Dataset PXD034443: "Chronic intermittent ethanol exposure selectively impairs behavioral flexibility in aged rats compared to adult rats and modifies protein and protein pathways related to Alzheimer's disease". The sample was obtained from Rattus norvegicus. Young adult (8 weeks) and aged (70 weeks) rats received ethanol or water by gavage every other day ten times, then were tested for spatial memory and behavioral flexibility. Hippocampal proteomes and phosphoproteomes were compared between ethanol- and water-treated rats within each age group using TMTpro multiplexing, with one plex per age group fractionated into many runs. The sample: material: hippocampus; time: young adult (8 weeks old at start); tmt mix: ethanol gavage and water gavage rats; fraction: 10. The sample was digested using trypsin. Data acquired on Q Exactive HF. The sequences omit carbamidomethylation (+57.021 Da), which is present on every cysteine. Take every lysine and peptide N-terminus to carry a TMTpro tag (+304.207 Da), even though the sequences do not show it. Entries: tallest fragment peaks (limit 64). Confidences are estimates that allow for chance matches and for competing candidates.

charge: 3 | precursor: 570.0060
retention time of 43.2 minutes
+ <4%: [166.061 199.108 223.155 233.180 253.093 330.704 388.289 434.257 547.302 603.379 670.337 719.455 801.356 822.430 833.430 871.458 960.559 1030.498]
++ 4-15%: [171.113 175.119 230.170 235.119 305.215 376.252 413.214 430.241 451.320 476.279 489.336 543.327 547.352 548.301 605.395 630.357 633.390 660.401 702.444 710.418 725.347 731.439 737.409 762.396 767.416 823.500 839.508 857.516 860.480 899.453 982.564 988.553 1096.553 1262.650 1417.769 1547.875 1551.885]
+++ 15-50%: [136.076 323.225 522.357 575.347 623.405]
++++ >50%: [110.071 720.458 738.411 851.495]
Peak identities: 110.071 imm(H) | 136.076 imm(Y) | 171.113 int PT-CO | 199.108 int PT | 235.119 int HP | 305.215 cleaved tag | 451.320 y(1) | 476.279 b(2) | 522.357 y(2) | 547.352 a(3) | 575.347 b(3) | 605.395 y(3)-H2O | 623.405 y(3) | 702.444 y(4)-H2O | 710.418 a(4) | 720.458 y(4) | 738.411 b(4) | 823.500 a(5) | 839.508 y(5)-H2O | 851.495 b(5) | 857.516 y(5) | 960.559 a(6) | 988.553 b(6)
Sequence: GNVYIHPTAK, probability 0.99
Molecular formula: C66[13C]14H128N16[15N]4O20; Matched intensity: 68%; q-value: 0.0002; Protein match: Mannose-1-phosphate guanylyltransferase regulatory subunit alpha (Gmppa, Q5XIC1); Neutral mass: 1706.996 Da; Order not shown by the fragments: G1-N2